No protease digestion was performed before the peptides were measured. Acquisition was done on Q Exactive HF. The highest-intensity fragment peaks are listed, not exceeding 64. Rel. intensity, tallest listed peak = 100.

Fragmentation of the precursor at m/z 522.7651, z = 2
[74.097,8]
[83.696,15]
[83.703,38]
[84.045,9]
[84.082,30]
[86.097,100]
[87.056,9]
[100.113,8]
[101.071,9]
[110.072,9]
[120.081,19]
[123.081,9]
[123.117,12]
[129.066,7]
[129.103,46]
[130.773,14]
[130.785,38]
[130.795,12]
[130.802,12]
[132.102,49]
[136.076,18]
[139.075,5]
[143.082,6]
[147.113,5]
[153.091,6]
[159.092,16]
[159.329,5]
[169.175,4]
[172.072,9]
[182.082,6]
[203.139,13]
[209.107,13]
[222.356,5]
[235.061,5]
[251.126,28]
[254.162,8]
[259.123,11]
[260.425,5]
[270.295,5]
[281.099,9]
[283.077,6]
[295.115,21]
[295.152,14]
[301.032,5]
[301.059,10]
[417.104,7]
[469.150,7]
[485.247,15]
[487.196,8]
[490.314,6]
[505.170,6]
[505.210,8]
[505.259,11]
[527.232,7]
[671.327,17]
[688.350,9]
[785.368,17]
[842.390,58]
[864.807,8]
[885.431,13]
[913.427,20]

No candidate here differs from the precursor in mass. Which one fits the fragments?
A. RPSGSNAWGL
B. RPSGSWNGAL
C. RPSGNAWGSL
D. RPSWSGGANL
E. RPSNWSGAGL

(B)
How many b and y ions does each candidate match? 4 for A, 8 for B, 3 for C, 4 for D and 4 for E.

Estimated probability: 99%
Annotated peaks:
y1: 132.102
y2: 203.139
b2: 254.162
b5: 485.247
b6: 671.327
b7: 785.368
b8: 842.390
b9: 913.427
a9: 885.431
immonium L/I: 86.097
immonium N: 87.056
immonium W: 159.092